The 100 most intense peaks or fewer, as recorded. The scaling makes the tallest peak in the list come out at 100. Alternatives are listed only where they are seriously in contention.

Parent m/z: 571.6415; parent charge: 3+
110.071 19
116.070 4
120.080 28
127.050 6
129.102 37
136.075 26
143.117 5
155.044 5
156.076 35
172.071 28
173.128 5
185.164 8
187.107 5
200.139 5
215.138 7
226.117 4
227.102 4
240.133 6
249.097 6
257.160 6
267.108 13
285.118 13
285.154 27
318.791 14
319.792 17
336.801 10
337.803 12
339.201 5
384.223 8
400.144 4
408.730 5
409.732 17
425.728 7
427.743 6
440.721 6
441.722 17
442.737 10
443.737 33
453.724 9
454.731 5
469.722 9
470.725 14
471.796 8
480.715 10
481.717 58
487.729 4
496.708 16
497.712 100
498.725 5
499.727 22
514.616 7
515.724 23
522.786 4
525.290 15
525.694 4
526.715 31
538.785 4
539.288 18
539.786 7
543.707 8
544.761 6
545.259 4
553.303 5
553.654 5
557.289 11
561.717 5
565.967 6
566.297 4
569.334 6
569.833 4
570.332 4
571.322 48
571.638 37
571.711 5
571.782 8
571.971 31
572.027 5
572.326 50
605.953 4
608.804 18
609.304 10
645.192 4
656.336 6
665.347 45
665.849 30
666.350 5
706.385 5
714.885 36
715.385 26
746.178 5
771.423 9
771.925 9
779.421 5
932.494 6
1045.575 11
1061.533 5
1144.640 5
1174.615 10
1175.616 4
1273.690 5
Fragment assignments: 156.076 is y1 +H, 285.118 is y2 +E, 400.144 is y3 +D, 544.761 is y9(2+), 608.804 is y10(2+) +K, 665.347 is y11(2+) +I, 714.885 is y12(2+) +V, 771.423 is y13(2+) +L, 514.616 is y13(3+), 172.071 is b2 +GN, 285.154 is b3 +L, 384.223 is b4 +V, 779.421 is b14(2+), 267.108 is y2-H2O, 656.336 is y11-H2O(2+), 155.044 is b2-NH3, 706.385 is b13-NH3(2+), 257.160 is a3, 565.967 is precursor-NH3(3+), 571.638 is precursor(3+), 110.071 is H immonium, 120.080 is F immonium, 545.259 is y9(2+) iso1, 566.297 is precursor-NH3(3+) iso1, 571.971 is precursor(3+) iso1, 609.304 is y10(2+) iso1, 665.849 is y11(2+) iso1, 666.350 is y11(2+) iso2, 715.385 is y12(2+) iso1, 771.925 is y13(2+) iso1
Peptide call: GNLVIKQRFSGIDEH - confident, 99%
Mods: none | Calculated mass: 1711.9006 Da | Mass error: +1.2 ppm | Intensity explained: 36% | Backbone bonds with an ion: 8 of 14 | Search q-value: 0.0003 | From protein: Nidogen-1 (NID1, P14543) | Precursor neutral mass: 1711.903 Da | Residues whose order the peaks leave open: G1-N2, Q7-I12

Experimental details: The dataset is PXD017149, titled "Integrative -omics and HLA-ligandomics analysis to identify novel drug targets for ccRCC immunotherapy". The sample was prepared from Homo sapiens. Conditions of this sample: material: tumor tissue; clinical group: clear cell renal cell carcinoma; extract: HLA class II peptides (Tü39 and L243 immunoprecipitation). Sample preparation did not include digestion with a protease. Fragmentation: HCD; instrument: LTQ Orbitrap.